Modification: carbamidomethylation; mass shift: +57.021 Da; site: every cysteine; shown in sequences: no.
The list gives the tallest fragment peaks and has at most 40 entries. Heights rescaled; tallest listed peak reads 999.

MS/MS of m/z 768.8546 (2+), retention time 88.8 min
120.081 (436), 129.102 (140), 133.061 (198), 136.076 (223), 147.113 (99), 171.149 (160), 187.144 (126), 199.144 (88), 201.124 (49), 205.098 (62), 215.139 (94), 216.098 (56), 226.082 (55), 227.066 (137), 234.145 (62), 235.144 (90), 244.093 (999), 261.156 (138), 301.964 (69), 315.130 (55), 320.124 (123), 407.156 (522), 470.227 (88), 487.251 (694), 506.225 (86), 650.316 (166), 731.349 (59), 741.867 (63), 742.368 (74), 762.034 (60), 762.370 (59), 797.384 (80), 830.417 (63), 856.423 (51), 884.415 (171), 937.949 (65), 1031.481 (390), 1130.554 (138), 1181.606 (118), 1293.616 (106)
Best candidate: DQYVFSFYPENK
Est. probability: 0.99
Modified residues: none; Elemental formula: C73H97N15O22; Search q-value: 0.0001; Observed mass: 1535.695 Da
Interpreted peaks: 147.113 is y1, 261.156 is y2, 487.251 is y4, 650.316 is y5, 797.384 is y6, 884.415 is y7, 1031.481 is y8, 1130.554 is y9, 1293.616 is y10, 244.093 is b2, 407.156 is b3, 506.225 is b4, 129.102 is y1-H2O, 470.227 is y4-NH3, 226.082 is b2-H2O, 227.066 is b2-NH3, 216.098 is a2, 120.081 is imm. F, 136.076 is imm. Y

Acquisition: The analysed material came from Arabidopsis thaliana. The sample: strain: Columbia-0; genotype: wild type. The peptides result from digestion with trypsin. Fragmentation by HCD; spectra measured on Q Exactive HF.